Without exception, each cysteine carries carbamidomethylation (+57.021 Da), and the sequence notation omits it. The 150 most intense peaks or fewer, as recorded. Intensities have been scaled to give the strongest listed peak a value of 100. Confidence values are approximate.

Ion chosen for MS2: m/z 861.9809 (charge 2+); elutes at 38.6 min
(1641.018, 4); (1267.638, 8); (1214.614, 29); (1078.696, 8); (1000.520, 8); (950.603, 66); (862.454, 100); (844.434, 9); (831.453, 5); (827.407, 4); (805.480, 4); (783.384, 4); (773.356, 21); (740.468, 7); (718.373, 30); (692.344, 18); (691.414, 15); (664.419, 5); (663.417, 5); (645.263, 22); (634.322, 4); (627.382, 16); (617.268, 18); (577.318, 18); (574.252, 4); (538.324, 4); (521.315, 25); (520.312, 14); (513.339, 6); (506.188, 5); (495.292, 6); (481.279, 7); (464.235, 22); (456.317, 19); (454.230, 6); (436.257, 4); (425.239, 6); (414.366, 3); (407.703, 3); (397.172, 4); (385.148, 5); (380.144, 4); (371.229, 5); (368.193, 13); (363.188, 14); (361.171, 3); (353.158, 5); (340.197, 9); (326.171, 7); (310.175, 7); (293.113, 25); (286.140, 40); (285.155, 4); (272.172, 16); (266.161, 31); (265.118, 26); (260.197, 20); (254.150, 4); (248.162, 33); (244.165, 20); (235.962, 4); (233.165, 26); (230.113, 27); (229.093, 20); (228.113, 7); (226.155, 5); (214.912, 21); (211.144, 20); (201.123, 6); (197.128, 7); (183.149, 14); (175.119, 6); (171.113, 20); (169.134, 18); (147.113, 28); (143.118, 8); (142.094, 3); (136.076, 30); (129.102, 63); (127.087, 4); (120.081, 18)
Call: YESQHKPLLGGGPVIK, probability 0.99
Calculated monoisotopic mass: 1721.9465 Da
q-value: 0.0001
Protein: Aspartyl aminopeptidase 4 (APE4, P38821)
Protein positions: 375-390
Precursor neutral mass: 1721.947 Da
Order taken from the database: Y1-E2, Q4-H5, P7-L8, P13-V14
Explained peaks: 129.102 is y1-H2O, 136.076 is Y immonium, 147.113 is y1, 254.150 is GPV internal, 260.197 is y2, 265.118 is a2, 285.155 is LGGG internal, 293.113 is b2, 353.158 is SQH internal, 380.144 is b3, 456.317 is y4, 495.292 is PLLGGG internal, 513.339 is y5, 617.268 is a5, 627.382 is y7, 634.322 is b12 2+, 645.263 is b5, 740.468 is y8, 773.356 is b6, 950.603 is y10, 1078.696 is y11, 1267.638 is b12

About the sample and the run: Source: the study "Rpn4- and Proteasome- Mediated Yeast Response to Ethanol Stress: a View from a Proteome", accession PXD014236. Biological source: Saccharomyces cerevisiae. Baker's yeast strains (wild type, RPN4 deletion, and reduced-proteasome PRE1 promoter mutant) were exposed briefly to ethanol. The proteomes were compared to see how the ubiquitin-proteasome system and Rpn4 shape the ethanol stress response. The sample: medium: YPD. Enzyme used for proteolysis: trypsin. The instrument used was Q Exactive HF.